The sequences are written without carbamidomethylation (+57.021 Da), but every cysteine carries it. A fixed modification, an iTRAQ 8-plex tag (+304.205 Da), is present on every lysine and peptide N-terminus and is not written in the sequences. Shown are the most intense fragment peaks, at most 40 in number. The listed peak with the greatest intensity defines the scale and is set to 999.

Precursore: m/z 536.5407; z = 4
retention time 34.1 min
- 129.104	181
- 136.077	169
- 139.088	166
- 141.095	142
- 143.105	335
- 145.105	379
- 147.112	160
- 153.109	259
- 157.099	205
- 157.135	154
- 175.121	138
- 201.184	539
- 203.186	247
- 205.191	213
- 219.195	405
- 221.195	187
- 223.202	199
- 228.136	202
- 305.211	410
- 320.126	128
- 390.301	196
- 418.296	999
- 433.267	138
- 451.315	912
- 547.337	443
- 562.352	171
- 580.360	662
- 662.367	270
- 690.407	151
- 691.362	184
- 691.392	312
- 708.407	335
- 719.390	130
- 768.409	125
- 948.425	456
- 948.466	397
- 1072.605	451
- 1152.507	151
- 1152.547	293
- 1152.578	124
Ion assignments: internal GV-CO = 129.104; internal GV = 157.099; internal GVA = 228.136; whole tag = 305.211; internal DFG = 320.126; a1 = 390.301; b1 = 418.296; y1 = 451.315; b2 = 547.337; y2-H2O = 562.352; y2 = 580.360; b3 = 662.367; y3-H2O = 690.407; y3-NH3 = 691.392; y3 = 708.407; b4 = 719.390; b6 = 948.466; b8 = 1152.547
Possible peptides:
1. IEDGNDFGVAIQEK, near certain, 99%
Monoisotopic mass: 2142.1418 Da; Error: -3.8 ppm; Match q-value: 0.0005; Protein match: Proteasome activator complex subunit 2 (PSME2, A0ABI7ZZT3); Protein's organism: Felis catus; Precursor neutral mass: 2142.134 Da; Order not fixed by the main ion series: N5-D6, F7-G8, V9-I11

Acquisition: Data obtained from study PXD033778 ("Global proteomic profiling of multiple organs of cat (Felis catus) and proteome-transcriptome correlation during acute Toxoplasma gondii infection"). Species sampled: Felis catus. Sample details: time: 7 days post-infection. The protease used was trypsin. Which instrument? TripleTOF 5600.